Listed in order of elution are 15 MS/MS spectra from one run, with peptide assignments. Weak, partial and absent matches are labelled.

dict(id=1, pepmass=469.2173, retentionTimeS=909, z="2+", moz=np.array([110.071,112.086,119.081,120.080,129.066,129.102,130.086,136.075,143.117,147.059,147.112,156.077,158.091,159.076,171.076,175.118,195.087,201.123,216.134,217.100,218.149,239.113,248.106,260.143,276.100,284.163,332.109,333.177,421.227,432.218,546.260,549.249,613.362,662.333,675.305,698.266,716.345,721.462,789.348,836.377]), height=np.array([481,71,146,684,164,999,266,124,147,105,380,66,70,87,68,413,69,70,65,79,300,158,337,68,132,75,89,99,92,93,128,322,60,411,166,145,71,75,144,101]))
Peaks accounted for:
m/z 129.102: y1-H2O
m/z 130.086: y1-NH3
m/z 147.112: y1
m/z 201.123: y2-NH3
m/z 218.149: y2
m/z 248.106: a2
m/z 276.100: b2
m/z 332.109: internal SED
m/z 333.177: y3
m/z 549.249: y5
m/z 662.333: y6
m/z 836.377: y7
Peptide: TC[+71.0371]LSEDAK - high, 90%

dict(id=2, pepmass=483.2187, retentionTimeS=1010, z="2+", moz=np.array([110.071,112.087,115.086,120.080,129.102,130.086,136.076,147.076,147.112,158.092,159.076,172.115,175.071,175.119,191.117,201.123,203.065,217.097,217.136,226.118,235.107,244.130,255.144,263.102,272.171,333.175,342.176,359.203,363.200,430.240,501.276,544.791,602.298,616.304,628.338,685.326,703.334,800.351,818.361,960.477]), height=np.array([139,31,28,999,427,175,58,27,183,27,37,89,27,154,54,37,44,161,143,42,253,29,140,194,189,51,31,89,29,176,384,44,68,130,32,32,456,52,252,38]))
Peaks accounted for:
m/z 112.087: imm R-NH3
m/z 120.080: imm F
m/z 158.092: y1-NH3
m/z 159.076: internal AS
m/z 175.071: internal DS-CO
m/z 175.119: y1
m/z 203.065: internal DS
m/z 235.107: a2
m/z 255.144: y2-NH3
m/z 263.102: b2
m/z 272.171: y2
m/z 342.176: y3-NH3
m/z 359.203: y3
m/z 430.240: y4
m/z 501.276: y5
m/z 616.304: y6
m/z 685.326: y7-H2O
m/z 703.334: y7
m/z 800.351: y8-H2O
m/z 818.361: y8
Peptide: FDSDAASPR - very high, 99%

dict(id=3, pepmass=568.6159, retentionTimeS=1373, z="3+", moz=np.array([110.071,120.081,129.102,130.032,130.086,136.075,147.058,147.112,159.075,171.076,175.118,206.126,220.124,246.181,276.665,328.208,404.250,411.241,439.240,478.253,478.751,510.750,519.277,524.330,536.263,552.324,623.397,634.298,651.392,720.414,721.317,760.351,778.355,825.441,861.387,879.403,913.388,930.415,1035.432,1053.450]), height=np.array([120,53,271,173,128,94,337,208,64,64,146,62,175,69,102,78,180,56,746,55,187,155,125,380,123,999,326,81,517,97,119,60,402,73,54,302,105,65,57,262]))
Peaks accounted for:
m/z 129.102: y1-H2O
m/z 130.086: y1-NH3
m/z 147.112: y1
m/z 159.075: internal TG
m/z 220.124: b4(2+)
m/z 246.181: y2
m/z 276.665: b5(2+)
m/z 404.250: y4
m/z 439.240: b4
m/z 519.277: y5
m/z 524.330: a5
m/z 552.324: b5
m/z 623.397: a6
m/z 634.298: y6
m/z 651.392: b6
m/z 721.317: b14-NH3(2+)
m/z 760.351: y8-H2O
m/z 778.355: y8
m/z 825.441: b7
m/z 861.387: y9-H2O
m/z 879.403: y9
m/z 1035.432: y10-H2O
m/z 1053.450: y10
Peptide: RGPQLVC[+71.0371]TGSDDGTVK - high, 90%

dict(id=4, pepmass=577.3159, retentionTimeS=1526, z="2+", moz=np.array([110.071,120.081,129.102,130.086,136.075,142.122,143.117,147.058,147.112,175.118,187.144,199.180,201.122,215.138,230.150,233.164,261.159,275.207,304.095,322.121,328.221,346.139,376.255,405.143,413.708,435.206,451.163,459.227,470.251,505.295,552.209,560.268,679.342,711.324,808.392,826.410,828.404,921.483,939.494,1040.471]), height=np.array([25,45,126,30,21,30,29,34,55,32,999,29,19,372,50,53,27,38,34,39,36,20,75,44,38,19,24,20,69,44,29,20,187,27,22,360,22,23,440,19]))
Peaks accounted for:
m/z 120.081: imm F
m/z 129.102: y1-H2O
m/z 130.086: y1-NH3
m/z 147.112: y1
m/z 187.144: a2
m/z 215.138: b2
m/z 230.150: internal TK
m/z 233.164: internal IF-CO
m/z 261.159: internal IF
m/z 275.207: y2
m/z 304.095: internal C[+71.0371]E
m/z 322.121: internal FC[+71.0371]
m/z 328.221: b3
m/z 376.255: y3
m/z 405.143: internal C[+71.0371]ET
m/z 413.708: y6(2+)
m/z 435.206: internal IFC[+71.0371]
m/z 451.163: internal FC[+71.0371]E
m/z 470.251: y7(2+)
m/z 505.295: y4
m/z 552.209: internal FC[+71.0371]ET
m/z 679.342: y5
m/z 808.392: y6-H2O
m/z 826.410: y6
m/z 921.483: y7-H2O
m/z 939.494: y7
Peptide: TIIFC[+71.0371]ETKK - high, 90%

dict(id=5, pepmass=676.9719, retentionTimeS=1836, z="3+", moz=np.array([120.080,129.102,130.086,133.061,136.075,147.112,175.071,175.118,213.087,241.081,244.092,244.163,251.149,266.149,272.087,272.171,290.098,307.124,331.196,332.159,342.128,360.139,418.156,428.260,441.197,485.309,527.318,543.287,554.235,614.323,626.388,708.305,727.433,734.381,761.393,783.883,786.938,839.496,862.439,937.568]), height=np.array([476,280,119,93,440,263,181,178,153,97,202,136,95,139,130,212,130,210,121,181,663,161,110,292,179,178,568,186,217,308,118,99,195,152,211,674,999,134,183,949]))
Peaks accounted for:
m/z 120.080: imm F
m/z 175.118: y1
m/z 244.092: internal GAD
m/z 251.149: b2
m/z 272.171: y2
m/z 428.260: y4
m/z 543.287: y5
m/z 554.235: b4
m/z 614.323: y6
m/z 708.305: b6
m/z 761.393: y7
m/z 862.439: y8
Peptide: HLC[+71.0371]EPGADGSETFADGVPR - high, 90%
Looks chimeric with: SSDQPLTVPVSPK (2+), giving y1 147.112, b2 175.071, y2 244.163, b3 290.098, y3 331.196, b4 418.156, y5 527.318, y6 626.388, y7 727.433, y9 937.568

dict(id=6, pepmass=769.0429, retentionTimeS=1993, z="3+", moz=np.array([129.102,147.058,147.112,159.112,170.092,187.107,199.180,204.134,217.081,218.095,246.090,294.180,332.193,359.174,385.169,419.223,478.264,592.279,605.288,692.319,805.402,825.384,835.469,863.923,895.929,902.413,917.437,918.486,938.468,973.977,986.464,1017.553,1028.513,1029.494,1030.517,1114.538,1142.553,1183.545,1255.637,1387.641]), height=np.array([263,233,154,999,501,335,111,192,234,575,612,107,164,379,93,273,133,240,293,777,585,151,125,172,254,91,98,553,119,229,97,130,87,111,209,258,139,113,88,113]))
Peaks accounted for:
m/z 129.102: y1-H2O
m/z 147.112: y1
m/z 187.107: y2-NH3
m/z 204.134: y2
m/z 217.081: internal ES
m/z 218.095: a2
m/z 246.090: b2
m/z 332.193: y4
m/z 359.174: b3
m/z 419.223: y5
m/z 605.288: y7
m/z 692.319: y8
m/z 805.402: y9
m/z 917.437: y17(2+)
m/z 918.486: y10
m/z 973.977: y18(2+)
m/z 986.464: b8
m/z 1017.553: y11
m/z 1030.517: y19(2+)
m/z 1387.641: b11
Peptide: NMIIDRENQC[+71.0371]VIISGESGAGK - high, 90%

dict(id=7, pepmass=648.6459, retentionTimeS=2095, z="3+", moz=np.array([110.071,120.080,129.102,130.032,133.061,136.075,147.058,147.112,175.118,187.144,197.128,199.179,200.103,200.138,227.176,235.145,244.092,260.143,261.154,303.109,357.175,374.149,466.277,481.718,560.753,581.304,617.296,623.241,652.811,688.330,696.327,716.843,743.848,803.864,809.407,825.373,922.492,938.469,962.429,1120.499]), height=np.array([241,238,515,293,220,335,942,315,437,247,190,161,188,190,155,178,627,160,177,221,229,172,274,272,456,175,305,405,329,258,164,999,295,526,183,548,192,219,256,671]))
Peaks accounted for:
m/z 110.071: imm H
m/z 136.075: imm Y
m/z 175.118: y1
m/z 197.128: a2
m/z 199.179: internal LL-CO
m/z 200.103: internal GAA
m/z 227.176: internal LL
m/z 374.149: internal C[+71.0371]GAA
m/z 466.277: y3
m/z 481.718: y7(2+)
m/z 560.753: y9(2+)
m/z 581.304: y4
m/z 617.296: y10(2+)
m/z 652.811: y11(2+)
m/z 688.330: y12(2+)
m/z 696.327: y5
m/z 716.843: y13(2+)
m/z 825.373: y6
m/z 962.429: y7
m/z 1120.499: y9
Peptide: [-17.0265]-QLLC[+71.0371]GAAIGTHEDDKYR - high, 90%

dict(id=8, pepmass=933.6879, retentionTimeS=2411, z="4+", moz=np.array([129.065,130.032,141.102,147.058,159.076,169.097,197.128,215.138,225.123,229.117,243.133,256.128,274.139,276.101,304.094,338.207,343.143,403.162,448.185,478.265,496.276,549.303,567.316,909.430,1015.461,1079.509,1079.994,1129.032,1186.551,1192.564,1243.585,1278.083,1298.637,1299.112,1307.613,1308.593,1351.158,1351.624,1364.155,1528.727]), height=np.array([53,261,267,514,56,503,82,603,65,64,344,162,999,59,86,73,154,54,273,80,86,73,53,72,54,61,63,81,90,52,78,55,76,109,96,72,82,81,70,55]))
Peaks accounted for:
m/z 129.065: internal GA
m/z 141.102: internal PA-CO
m/z 159.076: y2-H2O
m/z 169.097: internal PA
m/z 215.138: a2
m/z 225.123: b2-H2O
m/z 229.117: internal DI
m/z 243.133: b2
m/z 256.128: y3-H2O
m/z 274.139: y3
m/z 276.101: internal EC[+71.0371]-CO
m/z 304.094: internal EC[+71.0371]
m/z 338.207: b3-H2O
m/z 343.143: internal C[+71.0371]PA
m/z 403.162: internal VEC[+71.0371]
m/z 448.185: y4
m/z 496.276: b5-H2O
m/z 567.316: b6-H2O
m/z 1079.509: b20(2+)
m/z 1299.112: b24-NH3(2+)
m/z 1307.613: b24(2+)
m/z 1364.155: b25(2+)
m/z 1528.727: b29(2+)
Peptide: EILGTAQSVGC[+71.0371]NVDGRHPHDIIDDINSGAVEC[+71.0371]PAS - low, 60%

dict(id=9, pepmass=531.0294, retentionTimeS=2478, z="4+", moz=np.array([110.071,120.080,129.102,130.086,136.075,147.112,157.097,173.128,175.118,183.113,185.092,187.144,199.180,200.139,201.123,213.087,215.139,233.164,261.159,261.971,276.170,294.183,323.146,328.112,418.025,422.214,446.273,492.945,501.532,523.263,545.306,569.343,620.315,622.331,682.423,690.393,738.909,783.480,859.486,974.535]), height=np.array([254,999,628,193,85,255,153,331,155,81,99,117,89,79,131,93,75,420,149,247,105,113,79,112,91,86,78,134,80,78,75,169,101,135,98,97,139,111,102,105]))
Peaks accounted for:
m/z 110.071: imm H
m/z 120.080: imm F
m/z 129.102: y1-H2O
m/z 130.086: y1-NH3
m/z 147.112: y1
m/z 157.097: internal VG
m/z 173.128: internal TV-CO
m/z 183.113: internal TV-H2O
m/z 185.092: internal PD-CO
m/z 187.144: internal TI-CO
m/z 201.123: internal TV
m/z 213.087: internal PD
m/z 215.139: internal TI
m/z 233.164: a2
m/z 261.159: b2
m/z 276.170: y2-H2O
m/z 294.183: y2
m/z 323.146: internal GHQ
m/z 328.112: internal PDD
m/z 422.214: internal VGHQ
m/z 569.343: y4
m/z 620.315: y10(2+)
m/z 682.423: y5
m/z 783.480: y6
Peptide: IFTVGHQVPDDETIFKFK - high, 90%

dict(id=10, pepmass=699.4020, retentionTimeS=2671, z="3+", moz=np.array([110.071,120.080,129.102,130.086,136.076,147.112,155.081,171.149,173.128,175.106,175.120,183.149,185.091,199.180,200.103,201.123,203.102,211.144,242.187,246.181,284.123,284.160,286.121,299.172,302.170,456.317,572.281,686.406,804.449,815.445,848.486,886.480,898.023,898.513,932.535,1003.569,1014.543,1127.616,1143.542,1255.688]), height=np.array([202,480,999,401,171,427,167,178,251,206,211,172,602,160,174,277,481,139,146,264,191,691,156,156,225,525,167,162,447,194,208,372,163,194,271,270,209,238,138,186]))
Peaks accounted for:
m/z 129.102: y1-H2O
m/z 130.086: y1-NH3
m/z 147.112: y1
m/z 173.128: internal TV-CO
m/z 175.106: a2
m/z 183.149: internal PI-CO
m/z 185.091: b2-H2O
m/z 200.103: internal AQ
m/z 201.123: internal TV
m/z 203.102: b2
m/z 211.144: internal PI
m/z 242.187: internal LK
m/z 246.181: y2
m/z 284.160: b3-H2O
m/z 299.172: internal VAQ
m/z 302.170: b3
m/z 456.317: y4
m/z 686.406: y6
m/z 804.449: y14-NH3(2+)
m/z 815.445: y7
m/z 848.486: y15(2+)
m/z 886.480: y8
m/z 898.023: y16(2+)
m/z 1014.543: y9
m/z 1127.616: y10
m/z 1255.688: y11
Peptide: TTVVAQLKQLQAETEPIVK - very high, 99%

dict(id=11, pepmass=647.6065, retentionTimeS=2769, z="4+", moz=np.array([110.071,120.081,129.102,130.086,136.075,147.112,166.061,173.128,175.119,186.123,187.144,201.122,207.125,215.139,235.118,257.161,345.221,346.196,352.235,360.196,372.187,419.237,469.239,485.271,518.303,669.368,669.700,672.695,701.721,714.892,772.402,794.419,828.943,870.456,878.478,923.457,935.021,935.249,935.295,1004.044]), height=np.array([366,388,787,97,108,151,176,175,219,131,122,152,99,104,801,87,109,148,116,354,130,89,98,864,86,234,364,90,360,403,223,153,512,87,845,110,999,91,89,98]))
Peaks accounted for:
m/z 110.071: imm H
m/z 120.081: b3-H2O(2+)
m/z 175.119: y1
m/z 186.123: internal GK
m/z 207.125: internal PH-CO
m/z 235.118: internal PH
m/z 257.161: b3
m/z 345.221: y3
m/z 352.235: b4-H2O
m/z 360.196: b7(2+)
m/z 485.271: b5
m/z 669.368: y17(3+)
m/z 669.700: y17(3+) 13C
m/z 701.721: y18(3+)
m/z 714.892: y12(2+)
m/z 772.402: y13(2+)
m/z 828.943: y14(2+)
m/z 878.478: y15(2+)
m/z 935.021: y16(2+)
Peptide: AGKLDPHLVLDQLRC[+71.0371]NGVLEGIR - high, 90%

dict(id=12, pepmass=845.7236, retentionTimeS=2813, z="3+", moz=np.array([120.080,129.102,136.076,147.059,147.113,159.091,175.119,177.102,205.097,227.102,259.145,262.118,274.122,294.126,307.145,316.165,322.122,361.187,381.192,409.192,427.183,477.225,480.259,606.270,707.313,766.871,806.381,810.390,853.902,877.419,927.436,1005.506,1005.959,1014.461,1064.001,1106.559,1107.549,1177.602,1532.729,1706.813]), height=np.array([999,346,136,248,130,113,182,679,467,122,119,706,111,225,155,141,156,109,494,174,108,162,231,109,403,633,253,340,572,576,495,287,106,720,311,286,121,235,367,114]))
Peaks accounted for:
m/z 120.080: imm F
m/z 175.119: y1
m/z 177.102: a2
m/z 205.097: b2
m/z 227.102: internal PE
m/z 262.118: b3
m/z 274.122: internal VC[+71.0371]
m/z 294.126: internal C[+71.0371]F-CO
m/z 322.122: internal C[+71.0371]F
m/z 381.192: a4
m/z 409.192: b4
m/z 427.183: internal PEEA
m/z 477.225: y4
m/z 606.270: y5
m/z 707.313: y6
m/z 766.871: y14(2+)
m/z 806.381: y7
m/z 810.390: y15(2+)
m/z 853.902: y16(2+)
m/z 877.419: y8
m/z 927.436: y17(2+)
m/z 1005.506: y9
m/z 1014.461: y18(2+)
m/z 1064.001: y19(2+)
m/z 1106.559: y10
m/z 1177.602: y11
m/z 1532.729: y14
m/z 1706.813: y16
Peptide: GFGFVC[+71.0371]FSSPEEATKAVTEMNGR - high, 90%

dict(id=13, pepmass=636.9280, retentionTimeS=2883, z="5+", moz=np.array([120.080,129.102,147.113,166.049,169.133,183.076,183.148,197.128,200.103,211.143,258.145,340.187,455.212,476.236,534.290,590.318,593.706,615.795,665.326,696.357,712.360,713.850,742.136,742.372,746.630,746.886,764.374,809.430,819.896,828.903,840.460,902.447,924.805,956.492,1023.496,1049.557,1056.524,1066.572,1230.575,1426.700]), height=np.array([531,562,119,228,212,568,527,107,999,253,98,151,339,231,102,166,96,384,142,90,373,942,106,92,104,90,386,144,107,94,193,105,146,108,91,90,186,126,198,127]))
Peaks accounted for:
m/z 120.080: imm F
m/z 129.102: y1-H2O
m/z 147.113: y1
m/z 169.133: internal PV-CO
m/z 183.076: b2-NH3
m/z 183.148: internal PL-CO
m/z 197.128: internal PV
m/z 200.103: b2
m/z 211.143: internal PL
m/z 258.145: y2-H2O
m/z 340.187: internal PLE
m/z 455.212: internal PLED
m/z 476.236: y12(3+)
m/z 615.795: y10(2+)
m/z 665.326: y11(2+)
m/z 712.360: y6
m/z 713.850: y12(2+)
m/z 764.374: y13(2+)
m/z 819.896: y14-NH3(2+)
m/z 840.460: y7
m/z 1056.524: y9
m/z 1230.575: y10
m/z 1426.700: y12
Peptide: AQPLEDLAGLKELFQTPVC[+71.0371]TDKPTTHEK - high, 90%

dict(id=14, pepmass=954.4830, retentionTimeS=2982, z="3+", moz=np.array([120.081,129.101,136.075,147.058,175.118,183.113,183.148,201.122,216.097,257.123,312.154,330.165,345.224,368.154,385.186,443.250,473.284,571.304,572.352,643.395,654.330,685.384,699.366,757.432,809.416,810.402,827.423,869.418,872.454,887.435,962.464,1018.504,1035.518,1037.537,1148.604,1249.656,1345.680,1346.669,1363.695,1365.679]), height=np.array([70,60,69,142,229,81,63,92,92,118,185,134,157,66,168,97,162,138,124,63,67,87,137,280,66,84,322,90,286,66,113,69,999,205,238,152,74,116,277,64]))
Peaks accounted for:
m/z 136.075: imm Y
m/z 175.118: y1
m/z 183.113: b2-H2O
m/z 201.122: b2
m/z 216.097: internal NT
m/z 257.123: internal QQ
m/z 312.154: b3-H2O
m/z 330.165: b3
m/z 345.224: y3
m/z 443.250: b4
m/z 473.284: y4
m/z 571.304: b5
m/z 572.352: y5
m/z 643.395: y6
m/z 699.366: b6
m/z 757.432: y7
m/z 809.416: b7-H2O
m/z 810.402: b7-NH3
m/z 827.423: b7
m/z 872.454: y8
m/z 1018.504: y9-NH3
m/z 1035.518: y9
m/z 1148.604: y10
m/z 1249.656: y11
m/z 1345.680: y12-H2O
m/z 1346.669: y12-NH3
m/z 1363.695: y12
Peptide: VTELQQQPLC[+71.0371]TSVNTIYDNAVQGLR - high, 90%

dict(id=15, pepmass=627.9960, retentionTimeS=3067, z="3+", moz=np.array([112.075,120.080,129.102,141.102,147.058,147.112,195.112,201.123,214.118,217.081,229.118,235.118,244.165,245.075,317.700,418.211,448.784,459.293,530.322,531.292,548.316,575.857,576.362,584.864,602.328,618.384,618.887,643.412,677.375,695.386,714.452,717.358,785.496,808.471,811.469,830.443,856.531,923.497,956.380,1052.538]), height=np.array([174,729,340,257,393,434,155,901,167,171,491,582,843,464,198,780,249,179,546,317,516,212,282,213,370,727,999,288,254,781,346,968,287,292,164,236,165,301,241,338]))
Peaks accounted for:
m/z 120.080: imm F
m/z 129.102: y1-H2O
m/z 147.112: y1
m/z 201.123: internal SI
m/z 217.081: internal DE-CO
m/z 229.118: internal ID
m/z 235.118: b2
m/z 244.165: y2
m/z 245.075: internal DE
m/z 418.211: y3
m/z 531.292: y4
m/z 548.316: b5
m/z 602.328: y5
m/z 677.375: b6-H2O
m/z 695.386: b6
m/z 717.358: y6
m/z 808.471: b7
m/z 830.443: y7
m/z 923.497: b8
m/z 1052.538: b9
Peptide: HPSIIFIDELDALC[+71.0371]PK - high, 90%

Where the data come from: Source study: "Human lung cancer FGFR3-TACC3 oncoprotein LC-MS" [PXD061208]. Source species: Homo sapiens. Sample conditions: strain: A549; material: cell lysate immunoprecipitate; genotype: FGFR3 overexpression; extract: anti-FLAG immunoprecipitation. The protein sample was treated with trypsin for digestion. Fragmentation was carried out by HCD, with Orbitrap Exploris 480 as the instrument.